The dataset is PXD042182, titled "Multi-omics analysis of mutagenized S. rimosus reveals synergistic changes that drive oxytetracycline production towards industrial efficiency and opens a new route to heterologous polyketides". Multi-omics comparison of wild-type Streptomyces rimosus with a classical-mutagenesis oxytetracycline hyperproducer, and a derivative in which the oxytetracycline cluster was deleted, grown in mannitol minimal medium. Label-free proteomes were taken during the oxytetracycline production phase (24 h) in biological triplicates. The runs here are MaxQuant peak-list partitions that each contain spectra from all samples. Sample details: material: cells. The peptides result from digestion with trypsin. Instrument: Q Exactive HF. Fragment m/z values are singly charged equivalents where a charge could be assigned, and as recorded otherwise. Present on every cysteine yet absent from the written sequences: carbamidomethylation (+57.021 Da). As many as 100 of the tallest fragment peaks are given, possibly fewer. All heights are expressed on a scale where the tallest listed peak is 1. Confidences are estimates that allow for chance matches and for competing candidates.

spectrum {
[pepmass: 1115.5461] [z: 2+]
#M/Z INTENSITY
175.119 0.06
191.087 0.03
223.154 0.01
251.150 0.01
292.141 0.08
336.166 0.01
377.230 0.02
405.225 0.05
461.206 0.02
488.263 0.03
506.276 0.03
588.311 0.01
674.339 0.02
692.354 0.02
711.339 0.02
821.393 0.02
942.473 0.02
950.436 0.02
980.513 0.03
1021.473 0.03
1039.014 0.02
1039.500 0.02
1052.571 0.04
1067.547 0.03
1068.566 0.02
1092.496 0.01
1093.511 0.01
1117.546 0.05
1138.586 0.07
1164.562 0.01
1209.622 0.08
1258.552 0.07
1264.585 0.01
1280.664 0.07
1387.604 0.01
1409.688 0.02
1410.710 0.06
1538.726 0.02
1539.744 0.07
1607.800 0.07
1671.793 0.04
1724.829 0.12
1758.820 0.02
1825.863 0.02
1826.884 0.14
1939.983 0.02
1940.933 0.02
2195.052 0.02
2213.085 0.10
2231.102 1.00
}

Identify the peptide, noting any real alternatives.
PGHLTWEEAAASGLVNSTAYR
ID confidence: high
Alternative assignments: nothing close

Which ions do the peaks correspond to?
y1 (175.119); b3 (292.141); a4 (377.230); b4 (405.225); b5-H2O (488.263); b5 (506.276); b6-H2O (674.339); b6 (692.354); y6 (711.339); b7 (821.393); b8 (950.436); y9 (980.513); b9 (1021.473); y10 (1067.547); b10 (1092.496); y11 (1138.586); y12 (1209.622); y13 (1280.664); y14 (1409.688); y15 (1538.726); y16 (1724.829); y17 (1825.863)

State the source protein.
Crotonyl-CoA reductase (ccrA2, A0ABY3YSF7), residues 192 to 212.

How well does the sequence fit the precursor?
We calculate m/z 1115.5480, so the error is -1.7 ppm.

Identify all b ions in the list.
b3, b4, b5, b6, b7, b8, b9 and b10.

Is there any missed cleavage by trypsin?
No site was missed.